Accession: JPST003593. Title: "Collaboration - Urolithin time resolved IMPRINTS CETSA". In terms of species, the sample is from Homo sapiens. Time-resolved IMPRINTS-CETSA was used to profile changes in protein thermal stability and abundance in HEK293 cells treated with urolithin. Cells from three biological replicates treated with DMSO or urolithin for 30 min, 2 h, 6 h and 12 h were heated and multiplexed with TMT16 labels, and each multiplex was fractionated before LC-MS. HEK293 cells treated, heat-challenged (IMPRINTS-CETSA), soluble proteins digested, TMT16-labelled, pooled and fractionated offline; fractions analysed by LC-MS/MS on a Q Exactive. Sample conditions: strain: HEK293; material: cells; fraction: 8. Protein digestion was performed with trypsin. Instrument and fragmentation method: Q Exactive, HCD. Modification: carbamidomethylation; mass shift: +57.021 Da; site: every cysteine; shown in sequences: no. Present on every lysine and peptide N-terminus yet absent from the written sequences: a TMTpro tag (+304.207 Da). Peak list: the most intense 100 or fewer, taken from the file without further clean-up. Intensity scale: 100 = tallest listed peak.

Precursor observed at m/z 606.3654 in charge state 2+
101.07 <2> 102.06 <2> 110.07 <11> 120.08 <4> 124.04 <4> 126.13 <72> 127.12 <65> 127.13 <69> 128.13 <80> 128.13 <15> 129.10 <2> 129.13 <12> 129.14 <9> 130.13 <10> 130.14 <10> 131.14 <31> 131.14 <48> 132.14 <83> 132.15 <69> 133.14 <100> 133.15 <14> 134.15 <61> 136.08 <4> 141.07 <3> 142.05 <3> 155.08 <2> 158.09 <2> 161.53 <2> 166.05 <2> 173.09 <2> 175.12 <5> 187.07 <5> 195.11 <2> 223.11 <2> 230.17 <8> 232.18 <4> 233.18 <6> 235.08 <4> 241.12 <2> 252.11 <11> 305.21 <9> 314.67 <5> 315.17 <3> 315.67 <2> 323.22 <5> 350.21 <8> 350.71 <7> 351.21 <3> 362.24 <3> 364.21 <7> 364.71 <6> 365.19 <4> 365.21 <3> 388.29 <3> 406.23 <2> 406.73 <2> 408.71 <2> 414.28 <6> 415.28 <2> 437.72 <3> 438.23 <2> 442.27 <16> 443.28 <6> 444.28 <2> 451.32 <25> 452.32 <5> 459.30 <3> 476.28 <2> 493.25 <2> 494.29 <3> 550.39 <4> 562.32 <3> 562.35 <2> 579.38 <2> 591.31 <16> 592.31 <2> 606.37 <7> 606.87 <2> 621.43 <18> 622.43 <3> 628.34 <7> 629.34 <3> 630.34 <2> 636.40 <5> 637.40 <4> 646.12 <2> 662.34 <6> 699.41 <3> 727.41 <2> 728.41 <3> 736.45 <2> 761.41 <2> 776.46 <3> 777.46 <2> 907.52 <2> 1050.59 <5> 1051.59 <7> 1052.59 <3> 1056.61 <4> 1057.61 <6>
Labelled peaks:
- y1, 451.32
- y2, 550.39
- y3, 621.43
- y4, 736.45
- b1, 362.24
- b3, 476.28
- b4, 591.31
- b5, 662.34
- b6, 761.41
- parent^2, 606.37
- whole tag, 305.21
- reporter, 126.13
- reporter, 127.12
- reporter, 127.13
- reporter, 128.13
- reporter, 128.13
- reporter, 129.13
- reporter, 129.14
- reporter, 130.13
- reporter, 130.14
- reporter, 131.14
- reporter, 131.14
- reporter, 132.14
- reporter, 132.15
- reporter, 133.14
- reporter, 133.15
- reporter, 134.15
- y1 13C, 452.32
- b4 13C, 592.31
- parent^2 13C, 606.87
- y3 13C, 622.43
Suggested sequence: GGGN[Deamidated]AVK (0.99)
Theoretical neutral mass: 1210.7167 Da | Cleavages seen: 5 of 6 | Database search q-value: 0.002